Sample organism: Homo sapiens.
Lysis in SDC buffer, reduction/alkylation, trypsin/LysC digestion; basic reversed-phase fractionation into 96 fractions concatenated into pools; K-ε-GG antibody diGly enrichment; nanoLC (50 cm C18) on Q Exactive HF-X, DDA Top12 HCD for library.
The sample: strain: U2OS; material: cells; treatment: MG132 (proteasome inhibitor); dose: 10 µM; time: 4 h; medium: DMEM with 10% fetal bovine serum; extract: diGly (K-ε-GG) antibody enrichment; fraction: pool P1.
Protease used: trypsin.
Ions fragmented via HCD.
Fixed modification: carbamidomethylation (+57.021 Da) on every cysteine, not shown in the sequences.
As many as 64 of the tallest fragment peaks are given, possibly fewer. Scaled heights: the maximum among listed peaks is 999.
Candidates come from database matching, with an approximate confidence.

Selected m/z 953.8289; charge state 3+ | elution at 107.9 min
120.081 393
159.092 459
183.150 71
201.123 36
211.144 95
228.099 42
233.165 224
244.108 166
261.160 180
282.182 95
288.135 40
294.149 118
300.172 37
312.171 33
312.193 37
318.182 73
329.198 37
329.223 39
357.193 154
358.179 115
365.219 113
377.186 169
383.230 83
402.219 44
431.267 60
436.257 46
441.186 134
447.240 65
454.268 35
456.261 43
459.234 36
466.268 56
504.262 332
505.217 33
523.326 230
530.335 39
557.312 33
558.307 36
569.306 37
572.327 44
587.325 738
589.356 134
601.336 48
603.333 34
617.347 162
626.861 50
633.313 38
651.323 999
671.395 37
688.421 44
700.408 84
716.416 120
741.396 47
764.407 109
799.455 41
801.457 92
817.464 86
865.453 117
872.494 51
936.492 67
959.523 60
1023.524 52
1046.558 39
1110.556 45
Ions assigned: y2 = 294.15; y3 = 441.19; y5 = 651.32; y6 = 764.41; y7 = 865.45; y8 = 936.49; y9 = 1023.52; y10 = 1110.56; b2 = 261.16; b3 = 447.24; b4 = 504.26; b5 = 617.35; b6 = 716.42; b7 = 817.46; y3-CH4SO = 377.19; y5-CH4SO = 587.33; y6-CH4SO = 700.41; y7-CH4SO = 801.46; y8-CH4SO = 872.49; y9-CH4SO = 959.52; y10-CH4SO = 1046.56; b7-H2O = 799.46; a2 = 233.17; a5 = 589.36; a6 = 688.42; int. PL-CO = 183.15; int. VT = 201.12; int. PL = 211.14; int. WG = 244.11; int. PLA = 282.18; int. LW = 300.17; int. TPL = 312.19; int. LWG = 357.19; int. PLM(ox) = 358.18; int. TPLA = 383.23; int. PLATA = 454.27; int. WGIV = 456.26; int. PLM(ox)M(ox) = 505.22; int. PLATAF = 601.34; imm F = 120.08; imm W = 159.09
Matches:
* FLWGIVTPLATAFGTSSSSATLPLM(ox)M(ox)K: secure
Modified residues: oxidation on M25 and oxidation on M26
Bonds covered: 14 of 26
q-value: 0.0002
Protein match: Neutral amino acid transporter B(0) (SLC1A5, Q15758)
Residues: 336-362
Protein's organism: Homo sapiens
Observed mass: 2858.465 Da